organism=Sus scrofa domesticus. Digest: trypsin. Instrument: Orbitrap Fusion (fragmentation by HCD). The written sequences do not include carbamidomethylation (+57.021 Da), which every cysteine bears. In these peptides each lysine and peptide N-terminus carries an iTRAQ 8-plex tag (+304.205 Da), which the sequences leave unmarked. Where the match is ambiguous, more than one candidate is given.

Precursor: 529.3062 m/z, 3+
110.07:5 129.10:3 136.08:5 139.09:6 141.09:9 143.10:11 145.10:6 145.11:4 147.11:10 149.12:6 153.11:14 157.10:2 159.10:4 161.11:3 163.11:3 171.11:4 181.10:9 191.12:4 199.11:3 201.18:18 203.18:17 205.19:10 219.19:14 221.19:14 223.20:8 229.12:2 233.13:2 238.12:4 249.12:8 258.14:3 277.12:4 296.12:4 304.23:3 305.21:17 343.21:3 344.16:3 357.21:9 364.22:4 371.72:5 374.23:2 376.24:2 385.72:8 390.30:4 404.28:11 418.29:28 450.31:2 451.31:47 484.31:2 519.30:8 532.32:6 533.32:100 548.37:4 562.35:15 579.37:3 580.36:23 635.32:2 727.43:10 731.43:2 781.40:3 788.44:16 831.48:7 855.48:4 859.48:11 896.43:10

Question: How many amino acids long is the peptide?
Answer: The peptide is 9 residues long.

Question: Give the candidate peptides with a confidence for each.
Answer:
- LDPTGAFEK (confidence 99%)

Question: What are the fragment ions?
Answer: {"b(2)": 533.32, "y(1)": 451.31, "b(1)": 418.29, "y(2)": 580.36, "b(5)": 788.44, "y(2)-H2O": 562.35, "b(6)": 859.48, "y(3)": 727.43, "int. PT-H2O": 181.10, "int. FE-CO": 249.12, "a(6)": 831.48, "a(1)": 390.30, "int. PT-CO": 171.11, "int. FE": 277.12, "y(3)^2": 364.22, "y(5)": 855.48, "int. PT": 199.11, "b(4)": 731.43}